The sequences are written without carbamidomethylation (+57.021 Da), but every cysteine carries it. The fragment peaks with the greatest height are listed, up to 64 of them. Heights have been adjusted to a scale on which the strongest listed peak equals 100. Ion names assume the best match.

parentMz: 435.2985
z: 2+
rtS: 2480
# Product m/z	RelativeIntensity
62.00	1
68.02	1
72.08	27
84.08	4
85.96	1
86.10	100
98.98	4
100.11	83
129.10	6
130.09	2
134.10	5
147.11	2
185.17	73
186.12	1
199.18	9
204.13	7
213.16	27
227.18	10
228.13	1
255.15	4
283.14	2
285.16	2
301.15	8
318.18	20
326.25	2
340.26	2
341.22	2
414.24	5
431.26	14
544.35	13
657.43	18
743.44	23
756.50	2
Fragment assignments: 72.08 -> immonium V, 84.08 -> immonium K-NH3, 86.10 -> immonium L/I, 129.10 -> y1-H2O+, 130.09 -> y1-NH3+, 147.11 -> y1+, 185.17 -> a2+, 186.12 -> y2-H2O+, 199.18 -> internal IL-CO, 204.13 -> y2+, 213.16 -> b2+, 227.18 -> internal IL, 228.13 -> internal LN, 285.16 -> internal LNG, 301.15 -> y3-NH3+, 318.18 -> y3+, 326.25 -> b3+, 341.22 -> internal LLN, 414.24 -> y4-NH3+, 431.26 -> y4+, 544.35 -> y5+, 657.43 -> y6+, 756.50 -> y7+
Likeliest peptide: LVILLNGK
Match confidence: near certain
Molecular formula: C41H76N10O10
Monoisotopic mass: 868.5746 Da
Explained intensity: 74%
Bonds covered: 7 of 7
Species: Dictyostelium discoideum
Order not fixed by the main ion series: none

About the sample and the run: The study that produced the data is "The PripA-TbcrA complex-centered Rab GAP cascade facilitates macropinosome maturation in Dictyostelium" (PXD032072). The sample was prepared from Dictyostelium discoideum. The study identifies the PripA-TbcrA complex acting as a Rab GAP cascade during macropinosome maturation in Dictyostelium. Proteins bound to PripA-GFP were pulled down with anti-GFP beads, separated by SDS-PAGE, and each lane was cut into three slices for LC-MS/MS. The digest was prepared with trypsin. Spectra were recorded on Q Exactive using HCD fragmentation.